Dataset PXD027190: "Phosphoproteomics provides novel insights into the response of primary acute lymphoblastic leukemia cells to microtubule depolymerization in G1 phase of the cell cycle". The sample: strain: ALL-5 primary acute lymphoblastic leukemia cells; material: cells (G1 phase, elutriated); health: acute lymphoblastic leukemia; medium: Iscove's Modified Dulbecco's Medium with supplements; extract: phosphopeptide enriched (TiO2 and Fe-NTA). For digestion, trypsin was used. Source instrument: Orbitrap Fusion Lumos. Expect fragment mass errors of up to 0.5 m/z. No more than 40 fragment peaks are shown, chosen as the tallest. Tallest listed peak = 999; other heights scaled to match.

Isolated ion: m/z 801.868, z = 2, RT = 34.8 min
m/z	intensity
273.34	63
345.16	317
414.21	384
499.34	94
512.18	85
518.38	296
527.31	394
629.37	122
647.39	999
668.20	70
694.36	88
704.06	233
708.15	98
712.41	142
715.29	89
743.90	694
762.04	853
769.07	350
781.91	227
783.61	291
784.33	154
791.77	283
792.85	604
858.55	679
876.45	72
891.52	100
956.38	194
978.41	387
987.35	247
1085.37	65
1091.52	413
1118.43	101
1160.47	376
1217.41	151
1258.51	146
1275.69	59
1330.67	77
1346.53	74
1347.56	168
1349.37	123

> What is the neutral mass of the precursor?
The m/z less the proton mass (1.00728), all multiplied by 2, is 1601.721 Da.

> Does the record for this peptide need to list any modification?
Yes, this peptide carries a TMT 6/10/11-plex tag on the N-terminus and phosphorylation on S2.

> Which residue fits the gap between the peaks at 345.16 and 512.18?
The difference is 167.02, which corresponds to serine (S) with phosphorylation, residue mass 167.00.

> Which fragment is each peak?
518.38 = y4, 647.39 = y5 +E, 891.52 = y7 +ED, 978.41 = y8 +S, 1091.52 = y9 +I, 1258.51 = y10 +S(ph), 345.16 = b1 +(tmt)-D, 512.18 = b2 +S(ph), 712.41 = b4 +IS, 956.38 = b6 +ED, 1085.37 = b7 +E, 629.37 = y5-H2O, 1160.47 = y10-H3PO4, 414.21 = b2-H3PO4, 527.31 = b3-H3PO4, 694.36 = b4-H2O, 987.35 = b7-H3PO4, 1118.43 = b8-H3PO4, 1217.41 = b9-H3PO4, 1330.67 = b10-H3PO4, 792.85 = precursor-H2O++

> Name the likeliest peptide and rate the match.
(tmt)-DS(ph)ISEDEMVLR (99%)

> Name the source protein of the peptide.
WD and tetratricopeptide repeats protein 1 (WDTC1, Q8N5D0), residues 510 to 520.